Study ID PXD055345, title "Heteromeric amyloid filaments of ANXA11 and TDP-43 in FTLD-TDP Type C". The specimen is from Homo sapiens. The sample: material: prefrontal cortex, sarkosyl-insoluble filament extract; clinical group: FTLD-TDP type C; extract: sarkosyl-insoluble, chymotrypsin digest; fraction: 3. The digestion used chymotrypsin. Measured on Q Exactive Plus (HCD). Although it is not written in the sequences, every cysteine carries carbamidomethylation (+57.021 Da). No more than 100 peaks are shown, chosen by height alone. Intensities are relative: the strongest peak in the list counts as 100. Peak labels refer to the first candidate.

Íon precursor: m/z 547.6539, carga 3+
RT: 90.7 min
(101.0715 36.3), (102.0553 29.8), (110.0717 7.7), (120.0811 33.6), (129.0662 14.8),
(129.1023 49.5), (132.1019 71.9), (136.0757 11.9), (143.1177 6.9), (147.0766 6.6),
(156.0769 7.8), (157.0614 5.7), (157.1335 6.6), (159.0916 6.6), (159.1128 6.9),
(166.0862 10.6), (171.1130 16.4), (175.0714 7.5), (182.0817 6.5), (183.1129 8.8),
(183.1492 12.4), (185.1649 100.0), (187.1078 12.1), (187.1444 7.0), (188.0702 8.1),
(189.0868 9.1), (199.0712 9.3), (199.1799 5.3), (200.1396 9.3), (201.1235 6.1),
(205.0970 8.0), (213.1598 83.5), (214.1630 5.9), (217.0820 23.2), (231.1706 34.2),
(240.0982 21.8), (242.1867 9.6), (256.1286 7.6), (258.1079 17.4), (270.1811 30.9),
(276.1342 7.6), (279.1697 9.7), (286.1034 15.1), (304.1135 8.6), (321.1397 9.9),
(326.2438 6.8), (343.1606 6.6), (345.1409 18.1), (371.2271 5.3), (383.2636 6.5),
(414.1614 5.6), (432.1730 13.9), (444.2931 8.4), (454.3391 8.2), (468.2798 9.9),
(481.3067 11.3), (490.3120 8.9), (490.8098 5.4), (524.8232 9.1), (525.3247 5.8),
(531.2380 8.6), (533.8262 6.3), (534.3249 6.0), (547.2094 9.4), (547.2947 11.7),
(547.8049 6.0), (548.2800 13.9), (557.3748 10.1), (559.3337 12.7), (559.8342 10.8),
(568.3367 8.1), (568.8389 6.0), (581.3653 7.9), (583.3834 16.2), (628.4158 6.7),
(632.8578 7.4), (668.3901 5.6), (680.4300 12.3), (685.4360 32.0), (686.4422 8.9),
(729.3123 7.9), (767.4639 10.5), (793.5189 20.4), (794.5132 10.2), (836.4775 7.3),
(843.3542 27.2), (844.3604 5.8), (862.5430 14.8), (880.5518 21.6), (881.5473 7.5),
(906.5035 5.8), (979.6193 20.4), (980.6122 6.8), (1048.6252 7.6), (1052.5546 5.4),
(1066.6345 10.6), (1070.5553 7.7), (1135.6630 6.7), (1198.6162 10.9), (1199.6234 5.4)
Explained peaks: 132.10 y1; 231.17 y2; 213.16 b2; 326.24 b3; 454.34 b4; 583.38 b5; 680.43 b6; 793.52 b7; 880.55 b8; 979.62 b9; 490.31 b9^2; 533.83 b10^2; 862.54 b8-18; 481.31 b9-18^2; 524.82 b10-18^2; 1135.66 b11-18; 568.34 b11-18^2; 632.86 b12-18^2; 185.16 a2; 286.10 int. SSE-18; 304.11 int. SSE; 345.14 int. SEQ; 371.23 int. LKE; 432.17 int. SSEQ; 468.28 int. LKEP; 101.07 immonium Q; 102.06 immonium E; 214.16 b2+i; 490.81 b9^2+i; 525.32 b10-18^2+i; 534.32 b10^2+i; 568.84 b11-18^2+i; 881.55 b8+i
Suggested sequence: IVLKEPISVSSEQVL
Match probability: 0.99
Alternative assignments: n/a
Mods: none | Mass error: +0.1 ppm | Bond coverage: 11 of 14 | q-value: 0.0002 | Source protein: Carbonic anhydrase 2 (CA2, P00918) | Protein positions: 209-223 | Neutral mass: 1639.940 Da | Stretches of unproven order: I1-V2, S11-Q13